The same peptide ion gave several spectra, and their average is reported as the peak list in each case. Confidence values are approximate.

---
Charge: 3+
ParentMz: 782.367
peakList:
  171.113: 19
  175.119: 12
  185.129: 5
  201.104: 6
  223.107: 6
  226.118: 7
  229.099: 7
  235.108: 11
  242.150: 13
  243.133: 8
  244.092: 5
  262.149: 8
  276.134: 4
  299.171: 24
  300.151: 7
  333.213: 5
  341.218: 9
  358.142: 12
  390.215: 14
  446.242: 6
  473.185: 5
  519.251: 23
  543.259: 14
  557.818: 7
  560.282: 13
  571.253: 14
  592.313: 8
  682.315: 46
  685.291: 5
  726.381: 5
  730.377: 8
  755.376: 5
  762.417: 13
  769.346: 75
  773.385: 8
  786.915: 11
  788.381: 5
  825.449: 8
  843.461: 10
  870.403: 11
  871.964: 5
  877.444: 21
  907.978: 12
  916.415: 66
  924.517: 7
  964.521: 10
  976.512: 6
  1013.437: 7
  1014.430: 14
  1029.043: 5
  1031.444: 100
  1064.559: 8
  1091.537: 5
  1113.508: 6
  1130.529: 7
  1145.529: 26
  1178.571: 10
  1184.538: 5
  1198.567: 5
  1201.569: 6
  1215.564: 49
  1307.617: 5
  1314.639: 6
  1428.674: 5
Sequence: GLQFNPMENVALDFSYEQSR, 99%
Taxon: Escherichia coli
Residues the ladder does not order: G1-L2, P6-M7, N9-V10, E17-Q18
Explained peaks: 769.346 = y6 | 916.415 = y7 | 1215.564 = y10 | 682.315 = y5 | 299.171 = b3 | 519.251 = y4 | 171.113 = b2 | 571.253 = internal PMENV | 543.259 = b5-NH3 | 1014.430 = b9-NH3 | 560.282 = b5 | 242.150 = internal LQ | 175.119 = y1 | 358.142 = internal PME | 235.108 = internal FS | 262.149 = y2 | 229.099 = internal PM | 1130.529 = b10 | 300.151 = internal ALD | 1201.569 = b11 | 201.104 = internal PM-CO | 446.242 = b4 | 1113.508 = b10-NH3 | 1314.639 = b12 | 788.381 = b7 | 244.092 = internal EN | 1184.538 = b11-NH3 | 1428.674 = y12 | 185.129 = internal AL | 276.134 = internal QF

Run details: The sample material stems from Escherichia coli. Fragmentation: HCD.